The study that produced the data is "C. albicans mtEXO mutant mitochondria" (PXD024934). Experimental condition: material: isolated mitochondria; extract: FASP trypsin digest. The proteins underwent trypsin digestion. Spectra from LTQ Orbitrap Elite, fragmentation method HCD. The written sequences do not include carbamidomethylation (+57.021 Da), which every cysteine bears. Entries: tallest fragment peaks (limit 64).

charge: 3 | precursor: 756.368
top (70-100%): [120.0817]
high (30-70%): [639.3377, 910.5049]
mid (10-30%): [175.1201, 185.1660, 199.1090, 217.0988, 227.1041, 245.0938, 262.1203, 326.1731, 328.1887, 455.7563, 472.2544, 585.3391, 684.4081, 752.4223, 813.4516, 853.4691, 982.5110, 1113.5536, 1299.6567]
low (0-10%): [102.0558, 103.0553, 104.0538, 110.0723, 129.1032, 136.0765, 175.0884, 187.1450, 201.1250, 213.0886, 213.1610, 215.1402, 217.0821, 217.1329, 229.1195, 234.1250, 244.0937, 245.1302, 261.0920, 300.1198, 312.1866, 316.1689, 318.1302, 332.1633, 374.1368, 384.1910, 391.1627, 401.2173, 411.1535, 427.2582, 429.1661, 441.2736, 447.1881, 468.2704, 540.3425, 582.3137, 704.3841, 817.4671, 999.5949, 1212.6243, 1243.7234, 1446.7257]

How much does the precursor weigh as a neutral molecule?
The m/z less the proton mass (1.00728), all multiplied by 3, is 2266.082 Da.

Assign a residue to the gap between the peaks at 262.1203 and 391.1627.
The gap comes to 129.0424. The residue that fits is glutamate (E), residue mass 129.0426.

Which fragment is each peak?
- 175.12: y1 +R
- 468.27: y4 +GVH
- 582.31: y5 +N
- 639.34: y6 +G
- 752.42: y7 +L
- 853.47: y8 +T
- 982.51: y9 +E
- 1113.55: y10 +M
- 1212.62: y11 +V
- 1299.66: y12 +S
- 1446.73: y13 +F
- 262.12: b2 +FN
- 391.16: b3 +E
- 245.09: b2-NH3
- 374.14: b3-NH3
- 234.13: a2
- 187.15: int TL-CO
- 215.14: int TL
- 217.08: int TD
- 244.09: int NE
- 261.09: int ME
- 300.12: int TDT-H2O
- 318.13: int TDT
- 102.06: imm E
- 104.05: imm M
- 110.07: imm H
- 120.08: imm F

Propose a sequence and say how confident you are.
FNETDTLFSVMETLGNGVHR, 99%
Likely co-fragmented peptide: VLDLVKPFSPFLPEVIAPER, 3+, precursor 756.10. Ions: b2 213.16, b3 328.19, y3 401.22, b4 441.27, y4 472.25, b5 540.34, y5 585.34, y6 684.41, y7 813.45, y8 910.50, b9 999.59, b11 1243.72